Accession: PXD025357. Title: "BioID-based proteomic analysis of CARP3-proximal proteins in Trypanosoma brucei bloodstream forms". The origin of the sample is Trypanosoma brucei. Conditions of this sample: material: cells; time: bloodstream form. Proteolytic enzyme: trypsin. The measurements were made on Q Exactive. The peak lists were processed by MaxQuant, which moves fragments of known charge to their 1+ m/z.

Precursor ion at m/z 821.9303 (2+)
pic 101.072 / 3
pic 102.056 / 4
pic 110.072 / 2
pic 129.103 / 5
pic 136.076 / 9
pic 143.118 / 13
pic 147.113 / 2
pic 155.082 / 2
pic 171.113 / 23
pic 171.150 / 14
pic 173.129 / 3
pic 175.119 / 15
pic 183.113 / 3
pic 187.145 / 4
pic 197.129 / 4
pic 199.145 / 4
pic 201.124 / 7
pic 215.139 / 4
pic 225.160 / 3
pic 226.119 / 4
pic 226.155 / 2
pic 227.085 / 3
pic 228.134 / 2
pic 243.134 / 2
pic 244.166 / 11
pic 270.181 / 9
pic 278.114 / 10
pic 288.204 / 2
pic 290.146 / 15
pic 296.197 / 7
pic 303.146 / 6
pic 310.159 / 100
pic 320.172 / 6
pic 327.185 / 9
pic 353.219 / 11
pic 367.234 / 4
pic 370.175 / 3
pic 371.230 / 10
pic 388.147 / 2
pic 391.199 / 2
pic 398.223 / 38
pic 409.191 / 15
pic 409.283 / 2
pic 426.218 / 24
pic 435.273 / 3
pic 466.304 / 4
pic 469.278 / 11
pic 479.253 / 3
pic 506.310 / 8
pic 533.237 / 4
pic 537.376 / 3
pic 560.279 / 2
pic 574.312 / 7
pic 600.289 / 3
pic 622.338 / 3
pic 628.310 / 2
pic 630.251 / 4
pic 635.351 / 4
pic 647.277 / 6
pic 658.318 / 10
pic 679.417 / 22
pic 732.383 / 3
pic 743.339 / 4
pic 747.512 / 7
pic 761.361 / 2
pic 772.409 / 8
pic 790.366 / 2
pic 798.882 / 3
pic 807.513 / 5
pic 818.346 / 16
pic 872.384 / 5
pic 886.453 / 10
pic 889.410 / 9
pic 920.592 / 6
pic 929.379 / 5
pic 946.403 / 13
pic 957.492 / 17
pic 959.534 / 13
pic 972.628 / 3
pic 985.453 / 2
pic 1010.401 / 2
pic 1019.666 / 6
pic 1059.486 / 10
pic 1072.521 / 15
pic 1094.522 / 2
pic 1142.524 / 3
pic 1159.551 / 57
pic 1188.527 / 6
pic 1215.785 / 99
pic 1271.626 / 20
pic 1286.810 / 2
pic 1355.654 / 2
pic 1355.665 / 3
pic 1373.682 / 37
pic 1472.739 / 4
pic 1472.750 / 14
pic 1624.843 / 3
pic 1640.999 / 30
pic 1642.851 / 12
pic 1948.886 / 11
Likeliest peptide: AVVTLSDANHEAFLR 99%
Elemental formula: C72H115N21O23
Mass error: -0.9 ppm
Intensity explained: 30%
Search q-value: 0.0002
Source protein: Uncharacterized protein (Tb10.389.0720, Q388W4)
Protein's organism: Trypanosoma brucei
Precursor neutral mass: 1641.846 Da
Order not fixed by the main ion series: A1-V2
Assigned peaks:
175.119 y1
288.204 y2
435.273 y3
506.310 y4
635.351 y5
772.409 y6
886.453 y7
957.492 y8
479.253 y8^2
1072.521 y9
1159.551 y10
1373.682 y12
1472.750 y13
171.113 b2
270.181 b3
371.230 b4
1355.654 b13
1142.524 y10-NH3
628.310 y11-NH3^2
1355.665 y12-H2O
353.219 b4-H2O
466.304 b5-H2O
560.279 b11-H2O^2
143.118 a2
1642.851 p
388.147 internal-SDAN
102.056 Imm-E
110.072 Imm-H